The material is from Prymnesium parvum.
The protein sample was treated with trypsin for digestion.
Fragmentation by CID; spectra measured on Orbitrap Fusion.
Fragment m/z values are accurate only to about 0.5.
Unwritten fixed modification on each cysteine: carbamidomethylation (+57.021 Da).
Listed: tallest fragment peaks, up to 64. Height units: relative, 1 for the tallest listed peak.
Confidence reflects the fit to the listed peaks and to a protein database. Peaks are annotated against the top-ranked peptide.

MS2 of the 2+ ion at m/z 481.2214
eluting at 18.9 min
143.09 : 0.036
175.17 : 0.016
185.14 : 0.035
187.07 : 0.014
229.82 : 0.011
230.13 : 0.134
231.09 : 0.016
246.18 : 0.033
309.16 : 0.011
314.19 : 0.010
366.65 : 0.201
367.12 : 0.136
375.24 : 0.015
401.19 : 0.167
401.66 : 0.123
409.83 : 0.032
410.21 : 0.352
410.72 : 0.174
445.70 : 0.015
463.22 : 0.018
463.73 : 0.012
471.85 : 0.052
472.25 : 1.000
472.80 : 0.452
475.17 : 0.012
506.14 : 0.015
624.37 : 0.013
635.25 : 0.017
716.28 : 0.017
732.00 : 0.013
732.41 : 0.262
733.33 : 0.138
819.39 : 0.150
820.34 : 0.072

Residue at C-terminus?
That is arginine (R).

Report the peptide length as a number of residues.
A total of 9 residues.

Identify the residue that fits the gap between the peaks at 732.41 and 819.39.
A residue mass of 87.03, that of serine (S), matches the observed gap of 86.98.

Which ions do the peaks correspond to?
b2 = 143.09, y1 = 175.17, b3 = 230.13, y2 = 246.18, y6++ = 366.65, y3 = 375.24, y7-H2O++ = 401.19, y7++ = 410.21, parent-H2O++ = 472.25, b7 = 716.28, y6 = 732.41, y6 iso1 = 733.33, y7 = 819.39, y7 iso1 = 820.34

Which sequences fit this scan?
AASPEMEAR (near certain)

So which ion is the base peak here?
The peak at m/z 472.25 is parent-H2O++: the whole peptide after loss of water.

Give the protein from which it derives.
AAA+ ATPase domain-containing protein (AB1Y20_006266, A0AB34J1D8), residues 587 to 595.

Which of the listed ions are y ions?
y1, y2, y3, y6 and y7.